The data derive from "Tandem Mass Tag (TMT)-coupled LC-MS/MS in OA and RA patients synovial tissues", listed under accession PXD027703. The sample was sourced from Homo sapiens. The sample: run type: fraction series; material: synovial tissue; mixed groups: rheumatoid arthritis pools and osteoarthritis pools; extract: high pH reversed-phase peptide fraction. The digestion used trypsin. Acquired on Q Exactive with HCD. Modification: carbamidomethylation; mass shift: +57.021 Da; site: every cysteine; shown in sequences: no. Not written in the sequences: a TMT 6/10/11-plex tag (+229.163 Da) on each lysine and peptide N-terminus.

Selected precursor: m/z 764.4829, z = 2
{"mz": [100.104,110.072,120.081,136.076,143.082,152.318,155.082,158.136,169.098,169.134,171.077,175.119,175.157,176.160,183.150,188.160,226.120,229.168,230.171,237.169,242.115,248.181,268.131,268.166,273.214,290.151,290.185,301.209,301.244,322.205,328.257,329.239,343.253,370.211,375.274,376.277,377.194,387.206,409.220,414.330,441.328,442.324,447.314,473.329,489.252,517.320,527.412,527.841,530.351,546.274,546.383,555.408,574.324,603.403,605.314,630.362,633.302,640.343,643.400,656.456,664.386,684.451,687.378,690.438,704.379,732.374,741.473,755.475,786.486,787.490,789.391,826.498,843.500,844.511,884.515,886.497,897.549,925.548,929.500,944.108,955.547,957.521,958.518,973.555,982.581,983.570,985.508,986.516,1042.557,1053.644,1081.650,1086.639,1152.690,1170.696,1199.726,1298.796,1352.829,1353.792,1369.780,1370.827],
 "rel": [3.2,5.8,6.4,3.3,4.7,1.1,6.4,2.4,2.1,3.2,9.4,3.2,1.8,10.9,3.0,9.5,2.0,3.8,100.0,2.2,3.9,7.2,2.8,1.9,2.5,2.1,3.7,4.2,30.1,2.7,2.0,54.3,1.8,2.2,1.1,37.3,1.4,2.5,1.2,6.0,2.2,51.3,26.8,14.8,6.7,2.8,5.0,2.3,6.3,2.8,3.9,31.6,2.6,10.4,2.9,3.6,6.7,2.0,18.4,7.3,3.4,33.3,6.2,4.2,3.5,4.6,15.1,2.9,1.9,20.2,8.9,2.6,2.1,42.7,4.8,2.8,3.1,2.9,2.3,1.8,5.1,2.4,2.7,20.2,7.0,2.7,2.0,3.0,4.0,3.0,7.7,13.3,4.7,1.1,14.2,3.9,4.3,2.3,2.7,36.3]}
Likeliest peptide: VLLEGPSGVAK, firm, 99%
Calculated monoisotopic mass: 1526.9438 Da
Bonds covered: 10 of 10
Protein match: Isoform 3 of Aspartyl/asparaginyl beta-hydroxylase (ASPH, Q12797-3)
Organism: Homo sapiens
Neutral mass: 1526.951 Da
Residues the ladder does not order: none
What each peak is:
230.171 → whole tag
329.239 → b1
442.324 → b2
844.511 → y7
376.277 → y1
684.451 → b4
555.408 → b3
301.244 → a1
447.314 → y2
973.555 → y8
787.490 → y6
741.473 → b5
1199.726 → y10
1086.639 → y9
603.403 → y4
1081.650 → b9
656.456 → a4
982.581 → b8
155.082 → int GP
414.330 → a2
955.547 → y8-H2O
527.412 → a3
1152.690 → b10
690.438 → y5
242.115 → int GPS
546.383 → y3
755.475 → p-H2O²⁺
826.498 → y7-H2O